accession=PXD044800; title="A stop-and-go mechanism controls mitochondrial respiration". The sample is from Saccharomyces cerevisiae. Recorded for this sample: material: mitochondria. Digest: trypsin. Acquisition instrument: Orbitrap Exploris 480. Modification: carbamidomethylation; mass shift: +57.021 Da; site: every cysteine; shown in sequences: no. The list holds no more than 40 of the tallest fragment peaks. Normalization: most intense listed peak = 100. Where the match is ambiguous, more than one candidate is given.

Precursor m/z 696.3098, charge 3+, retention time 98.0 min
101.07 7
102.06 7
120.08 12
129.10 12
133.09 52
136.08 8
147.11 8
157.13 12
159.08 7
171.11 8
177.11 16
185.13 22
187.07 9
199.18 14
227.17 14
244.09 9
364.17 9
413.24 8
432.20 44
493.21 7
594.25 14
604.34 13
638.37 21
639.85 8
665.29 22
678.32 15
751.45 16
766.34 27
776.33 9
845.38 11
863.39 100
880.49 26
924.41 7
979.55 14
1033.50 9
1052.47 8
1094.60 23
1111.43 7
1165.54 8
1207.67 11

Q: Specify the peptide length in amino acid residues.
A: The peptide is 19 residues long.

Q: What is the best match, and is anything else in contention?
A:
  GEQDYFNEAGIPTATEGCK, probability 90%

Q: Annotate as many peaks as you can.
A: [(863.39, "y_8"), (432.20, "y_8++"), (766.34, "y_7"), (665.29, "y_6"), (594.25, "y_5"), (120.08, "imm F"), (129.10, "y_1-H2O"), (845.38, "y_8-H2O"), (244.09, "int. QD"), (187.07, "b_2"), (1033.50, "y_10"), (364.17, "y_3"), (171.11, "int. GI"), (136.08, "imm Y"), (147.11, "y_1"), (493.21, "y_4"), (101.07, "imm Q"), (102.06, "imm E"), (159.08, "a_2"), (1111.43, "b_10")]

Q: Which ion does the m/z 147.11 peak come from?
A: It is y_1 at m/z 147.11: the last residue (K), charge 1+.

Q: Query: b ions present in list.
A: b2 and b10.